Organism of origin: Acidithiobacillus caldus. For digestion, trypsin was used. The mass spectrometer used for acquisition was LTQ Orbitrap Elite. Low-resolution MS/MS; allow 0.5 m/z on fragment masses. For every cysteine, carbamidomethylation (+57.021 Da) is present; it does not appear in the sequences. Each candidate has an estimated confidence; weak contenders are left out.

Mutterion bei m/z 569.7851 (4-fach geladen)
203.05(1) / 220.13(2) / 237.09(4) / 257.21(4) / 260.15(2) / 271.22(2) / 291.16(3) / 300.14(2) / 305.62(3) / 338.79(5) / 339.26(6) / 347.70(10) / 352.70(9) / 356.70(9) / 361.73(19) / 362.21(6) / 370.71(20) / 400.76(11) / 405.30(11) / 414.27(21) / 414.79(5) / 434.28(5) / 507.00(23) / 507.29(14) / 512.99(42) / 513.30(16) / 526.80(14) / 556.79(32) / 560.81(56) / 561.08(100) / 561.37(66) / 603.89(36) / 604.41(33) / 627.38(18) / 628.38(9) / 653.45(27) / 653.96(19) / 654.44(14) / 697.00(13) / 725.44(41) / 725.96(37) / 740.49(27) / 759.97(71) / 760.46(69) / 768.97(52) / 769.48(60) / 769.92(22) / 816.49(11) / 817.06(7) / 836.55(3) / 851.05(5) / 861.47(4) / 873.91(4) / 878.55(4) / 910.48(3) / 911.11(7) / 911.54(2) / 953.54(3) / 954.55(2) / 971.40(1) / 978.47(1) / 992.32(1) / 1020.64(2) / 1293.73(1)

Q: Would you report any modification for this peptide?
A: None.

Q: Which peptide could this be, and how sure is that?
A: VHAMTSLSGSVMTGTGMDRLPK
Match confidence: 99%
Lower-ranked matches: none in contention

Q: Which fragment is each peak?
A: 237.09 b2; 257.21 y4 2+; 339.26 y3-H2O; 370.71 b7 2+; 414.27 b8 2+; 513.30 y4; 526.80 b11-H2O 2+; 603.89 y11 2+; 627.38 b6; 653.45 y12 2+; 697.00 y13 2+; 725.44 y14 2+; 740.49 b7; 768.97 y15 2+; 816.49 y7; 910.48 y18-H2O 2+; 953.54 b10-H2O; 954.55 b10-H2O isotope; 971.40 b10

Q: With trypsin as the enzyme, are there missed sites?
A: The number of missed sites is 1: after R19.

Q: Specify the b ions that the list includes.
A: b2, b6, b7, b8 and b10.

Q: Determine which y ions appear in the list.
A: y4, y7, y11, y12, y13, y14 and y15.